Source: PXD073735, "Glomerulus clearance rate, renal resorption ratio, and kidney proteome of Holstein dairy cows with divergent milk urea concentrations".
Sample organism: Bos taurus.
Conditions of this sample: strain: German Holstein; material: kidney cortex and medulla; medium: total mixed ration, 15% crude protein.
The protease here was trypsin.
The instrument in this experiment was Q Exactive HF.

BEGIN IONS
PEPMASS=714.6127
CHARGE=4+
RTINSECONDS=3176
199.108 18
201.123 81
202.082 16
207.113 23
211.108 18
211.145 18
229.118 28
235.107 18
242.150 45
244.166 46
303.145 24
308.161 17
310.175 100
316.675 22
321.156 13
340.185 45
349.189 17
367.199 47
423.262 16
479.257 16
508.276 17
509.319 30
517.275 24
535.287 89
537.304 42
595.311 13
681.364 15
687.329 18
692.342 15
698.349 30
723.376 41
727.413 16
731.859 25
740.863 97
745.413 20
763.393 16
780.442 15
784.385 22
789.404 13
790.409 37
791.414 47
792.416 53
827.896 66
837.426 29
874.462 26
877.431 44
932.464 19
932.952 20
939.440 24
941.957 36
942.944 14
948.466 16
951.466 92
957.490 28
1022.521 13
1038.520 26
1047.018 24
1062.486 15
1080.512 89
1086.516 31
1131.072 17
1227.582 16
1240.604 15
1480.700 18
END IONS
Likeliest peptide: EVPAPTPAPLEVSSPE(+14.02)TTEEVGDHKPK (85%)
Modified residues: methylation on E16
Calculated mass: 2854.4236 Da
Error: -0.7 ppm
Share of listed intensity explained: 47%
Bond coverage: 15 of 26
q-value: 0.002
Protein match: Na(+)/H(+) exchange regulatory cofactor NHE-RF3 (PDZK1, Q3T0X8)
Position in protein: 350-376
Taxon: Bos taurus
Order not fixed by the main ion series: E1-V2, P3-T6, P7-A8, P9-L10, G22-D23, H24-K25, P26-K27
Fragment annotation: 201.123 is a2, 211.108 is b2-H2O, 229.118 is b2, 244.166 is y2, 308.161 is b3-H2O, 340.185 is int(PLE), 367.199 is int(PAPT), 508.276 is int(PAPLE), 509.319 is y4, 535.287 is int(PAPTPA), 595.311 is b6, 681.364 is y6, 692.342 is y12^2+, 698.349 is y19^3+, 731.859 is y13-H2O^2+, 740.863 is y13^2+, 763.393 is b8, 780.442 is y7, 784.385 is y14^2+, 827.896 is y15^2+, 877.431 is y16^2+, 932.952 is y17-H2O^2+, 941.957 is y17^2+, 1038.520 is y9, 1047.018 is y19^2+, 1131.072 is y21^2+, 1240.604 is y11, 1480.700 is y13